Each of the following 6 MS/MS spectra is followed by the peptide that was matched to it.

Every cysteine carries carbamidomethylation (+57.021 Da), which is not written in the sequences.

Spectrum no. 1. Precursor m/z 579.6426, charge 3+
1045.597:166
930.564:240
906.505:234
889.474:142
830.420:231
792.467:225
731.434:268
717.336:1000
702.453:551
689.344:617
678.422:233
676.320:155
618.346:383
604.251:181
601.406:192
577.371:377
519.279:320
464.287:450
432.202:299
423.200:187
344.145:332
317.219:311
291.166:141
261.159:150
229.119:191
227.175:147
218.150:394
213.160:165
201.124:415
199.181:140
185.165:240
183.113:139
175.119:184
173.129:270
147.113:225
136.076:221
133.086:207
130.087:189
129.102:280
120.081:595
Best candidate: SLQFDSSGALLVVESGK [fairly high]
PTMs: none
Molecular formula: C76H125N19O27
Theoretical neutral mass: 1735.8992 Da
Matched intensity: 28%
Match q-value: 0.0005
Precursor neutral mass: 1735.906 Da
Explained peaks:
* 120.081 = imm(F)
* 129.102 = y1-H2O
* 130.087 = y1-NH3
* 147.113 = y1
* 173.129 = a2
* 183.113 = b2-H2O
* 201.124 = b2
* 291.166 = y3
* 519.279 = y5
* 618.346 = y6
* 731.434 = y7

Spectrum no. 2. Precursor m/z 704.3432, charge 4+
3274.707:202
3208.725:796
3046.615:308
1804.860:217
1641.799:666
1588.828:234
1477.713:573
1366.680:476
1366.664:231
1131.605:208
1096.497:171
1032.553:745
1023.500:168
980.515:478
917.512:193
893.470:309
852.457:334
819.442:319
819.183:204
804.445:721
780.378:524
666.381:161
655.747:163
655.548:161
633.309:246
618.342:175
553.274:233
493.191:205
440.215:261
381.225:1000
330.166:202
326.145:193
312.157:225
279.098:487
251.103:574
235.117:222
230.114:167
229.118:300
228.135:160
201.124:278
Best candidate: LDTQPNNLNYFQGSDTILFHDPHK [fairly high]
PTMs: none
Molecular formula: C126H184N34O40
Theoretical neutral mass: 2813.3409 Da
Matched intensity: 42%
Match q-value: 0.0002
Precursor neutral mass: 2813.344 Da
Explained peaks:
* 201.124 = a2
* 229.118 = b2
* 312.157 = b3-H2O
* 326.145 = int. PNN
* 330.166 = b3
* 381.225 = y3
* 440.215 = b4-H2O
* 553.274 = int. PNNLN
* 633.309 = y5
* 780.378 = y6
* 893.470 = y7
* 1366.680 = y12
* 1477.713 = y13-NH3
* 1641.799 = y14
* 1804.860 = y15

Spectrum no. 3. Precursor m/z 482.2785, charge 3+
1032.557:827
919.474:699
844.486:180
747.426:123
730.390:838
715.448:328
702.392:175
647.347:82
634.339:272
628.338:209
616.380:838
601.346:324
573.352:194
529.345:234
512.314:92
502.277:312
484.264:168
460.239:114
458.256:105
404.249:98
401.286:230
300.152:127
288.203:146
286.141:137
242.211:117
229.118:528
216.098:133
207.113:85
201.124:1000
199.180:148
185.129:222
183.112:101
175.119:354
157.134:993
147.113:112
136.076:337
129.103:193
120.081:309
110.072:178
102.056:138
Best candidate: RPFTVEVSQILR [high]
PTMs: none
Molecular formula: C65H109N19O18
Theoretical neutral mass: 1443.8198 Da
Matched intensity: 41%
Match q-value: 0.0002
Precursor neutral mass: 1443.814 Da
Explained peaks:
* 102.056 = imm(E)
* 120.081 = imm(F)
* 175.119 = y1
* 288.203 = y2
* 401.286 = y3
* 484.264 = b4-H2O
* 502.277 = b4
* 512.314 = y4-NH3
* 529.345 = y4
* 573.352 = a5
* 601.346 = b5
* 616.380 = y5
* 702.392 = a6
* 715.448 = y6
* 730.390 = b6
* 844.486 = y7

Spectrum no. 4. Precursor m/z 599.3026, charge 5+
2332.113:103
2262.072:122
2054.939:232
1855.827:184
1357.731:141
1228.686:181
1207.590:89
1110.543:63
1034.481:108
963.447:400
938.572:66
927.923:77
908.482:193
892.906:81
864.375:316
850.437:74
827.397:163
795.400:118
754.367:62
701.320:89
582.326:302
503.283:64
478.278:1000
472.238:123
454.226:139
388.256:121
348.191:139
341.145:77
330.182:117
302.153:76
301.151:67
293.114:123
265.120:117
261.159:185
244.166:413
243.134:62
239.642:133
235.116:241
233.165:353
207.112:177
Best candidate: FLSLSLANM[+15.9949]DSIHDKPPPYSAVDPHPK [fairly high]
PTMs: oxidation on M9
Molecular formula: C135H206N34O41S
Theoretical neutral mass: 2991.4800 Da
Matched intensity: 40%
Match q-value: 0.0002
Precursor neutral mass: 2991.477 Da
Explained peaks:
* 233.165 = a2
* 239.642 = y4^2
* 244.166 = y2
* 261.159 = b2
* 330.182 = b3-H2O
* 348.191 = b3
* 478.278 = y4
* 754.367 = y20^3
* 850.437 = y8
* 1110.543 = y10
* 1207.590 = y11
* 2332.113 = y21

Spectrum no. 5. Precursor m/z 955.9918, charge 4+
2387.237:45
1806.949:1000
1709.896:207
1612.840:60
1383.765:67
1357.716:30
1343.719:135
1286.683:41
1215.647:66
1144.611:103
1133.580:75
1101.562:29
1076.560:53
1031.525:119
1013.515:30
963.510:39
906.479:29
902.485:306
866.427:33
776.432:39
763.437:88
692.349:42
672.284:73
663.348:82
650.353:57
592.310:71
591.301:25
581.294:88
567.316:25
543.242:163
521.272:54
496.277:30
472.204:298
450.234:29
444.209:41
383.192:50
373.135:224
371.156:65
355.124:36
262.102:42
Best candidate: [+42.0106]-SDQVAEPVAPVADLPSGEPIPPPSAAAALEPITSIDEK [fairly high]
PTMs: acetylation on the N-terminus
Molecular formula: C169H270N40O60
Theoretical neutral mass: 3819.9306 Da
Matched intensity: 79%
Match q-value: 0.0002
Precursor neutral mass: 3819.938 Da
Explained peaks:
* 355.124 = b3-H2O
* 371.156 = int. PSGE
* 373.135 = b3
* 383.192 = int. PVAD
* 444.209 = a4
* 450.234 = int. PPPSA
* 472.204 = b4
* 496.277 = int. PVADL
* 521.272 = int. PPPSAA
* 543.242 = b5
* 581.294 = int. PSGEPI
* 591.301 = y5
* 672.284 = b6
* 692.349 = y6
* 902.485 = y8
* 1013.515 = y9-H2O
* 1031.525 = y9
* 1144.611 = y10
* 1215.647 = y11
* 1286.683 = y12
* 1357.716 = y13
* 1612.840 = y16
* 1709.896 = y17
* 1806.949 = y18
* 2387.237 = y24

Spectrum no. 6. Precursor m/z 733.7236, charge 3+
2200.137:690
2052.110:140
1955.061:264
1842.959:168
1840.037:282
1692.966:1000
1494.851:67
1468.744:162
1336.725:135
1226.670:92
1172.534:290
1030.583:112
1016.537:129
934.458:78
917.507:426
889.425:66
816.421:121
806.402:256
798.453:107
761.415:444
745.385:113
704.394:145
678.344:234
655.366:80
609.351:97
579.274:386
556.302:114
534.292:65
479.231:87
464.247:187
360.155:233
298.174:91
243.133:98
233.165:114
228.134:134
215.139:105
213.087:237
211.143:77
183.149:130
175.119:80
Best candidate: EIIEAVAGGDDVIGVGGLSTGAAK [fairly high]
PTMs: none
Molecular formula: C94H159N25O35
Theoretical neutral mass: 2198.1430 Da
Matched intensity: 25%
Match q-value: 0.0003
Precursor neutral mass: 2198.149 Da
Explained peaks:
* 215.139 = a2
* 228.134 = int. VAG
* 243.133 = b2
* 534.292 = y6
* 556.302 = b5
* 655.366 = b6
* 704.394 = y8
* 761.415 = y9
* 917.507 = y11
* 1030.583 = y12
* 1226.670 = y14-H2O
* 2052.110 = y23-H2O

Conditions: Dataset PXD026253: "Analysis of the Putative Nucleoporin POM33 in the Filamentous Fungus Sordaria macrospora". organism=Sordaria macrospora. The study asks which proteins interact with the putative nucleoporin POM33 in Sordaria macrospora, and whether it anchors the STRIPAK complex. TagRFP-T pulldowns from a POM33-TagRFP-T complemented deletion strain were compared with a free TagRFP-T control strain, with three biological replicates in two independent experiments, followed by label-free quantification. Peptides were produced with trypsin as the protease. The mass spectrometer used for acquisition was Q Exactive HF. Fragment peaks have been charge-reduced to 1+ wherever their charge could be determined.